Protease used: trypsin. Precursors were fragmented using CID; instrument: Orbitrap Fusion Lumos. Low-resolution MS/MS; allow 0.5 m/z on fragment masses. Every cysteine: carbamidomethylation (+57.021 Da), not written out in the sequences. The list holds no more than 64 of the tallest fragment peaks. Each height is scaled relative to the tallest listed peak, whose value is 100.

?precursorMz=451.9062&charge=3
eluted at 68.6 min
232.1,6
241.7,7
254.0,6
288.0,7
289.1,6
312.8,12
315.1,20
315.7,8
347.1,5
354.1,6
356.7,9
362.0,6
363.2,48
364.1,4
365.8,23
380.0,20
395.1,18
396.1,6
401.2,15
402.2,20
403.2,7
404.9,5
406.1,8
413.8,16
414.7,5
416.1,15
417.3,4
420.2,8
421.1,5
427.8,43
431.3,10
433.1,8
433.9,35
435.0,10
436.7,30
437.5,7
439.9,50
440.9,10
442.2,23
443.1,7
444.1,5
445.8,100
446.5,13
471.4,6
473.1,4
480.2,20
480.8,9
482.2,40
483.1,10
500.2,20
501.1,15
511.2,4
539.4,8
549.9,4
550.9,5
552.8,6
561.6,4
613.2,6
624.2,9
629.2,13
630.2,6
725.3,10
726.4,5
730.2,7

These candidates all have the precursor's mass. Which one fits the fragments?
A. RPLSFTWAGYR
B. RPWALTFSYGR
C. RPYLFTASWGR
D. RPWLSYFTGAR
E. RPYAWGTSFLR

Choose B, RPWALTFSYGR. b and y ions matched to peaks: 4 for A, 19 for B, 6 for C, 5 for D and 7 for E.

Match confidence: near certain
Marked peaks: 445.8 prec-H2O^3 | 439.9 b3 | 363.2 b6^2 | 427.8 b7-H2O^2 | 482.2 y4 | 436.7 b7^2 | 365.8 y6^2 | 480.2 b8^2 | 315.1 y5^2 | 395.1 y3 | 629.2 y5 | 312.8 b5^2 | 440.9 b3+i | 483.1 y4+i | 725.3 b6 | 624.2 b5 | 730.2 y6 | 396.1 y3+i | 254.0 b2 | 232.1 y2 | 630.2 y5+i | 726.4 b6+i | 550.9 y9^2 | 511.2 b4